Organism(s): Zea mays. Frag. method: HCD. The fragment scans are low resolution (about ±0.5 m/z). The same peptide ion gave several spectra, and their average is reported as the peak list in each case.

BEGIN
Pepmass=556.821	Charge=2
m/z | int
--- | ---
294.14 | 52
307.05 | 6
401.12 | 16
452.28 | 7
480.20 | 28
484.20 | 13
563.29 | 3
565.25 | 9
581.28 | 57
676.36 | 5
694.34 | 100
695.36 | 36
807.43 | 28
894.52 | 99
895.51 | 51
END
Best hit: AFSIITSVFK, secure
PTMs: none; Explained intensity: 93%; Cleavages seen: 6 of 9; Stretches of unproven order: A1-F2, S7-V8, F9-K10
Assignments: 294.14 y2 | 401.12 b4-H2O | 480.20 y4 | 563.29 y5-H2O | 581.28 y5 | 676.36 y6-H2O | 694.34 y6 | 695.36 y6 isotope | 807.43 y7 | 894.52 y8 | 895.51 y8 isotope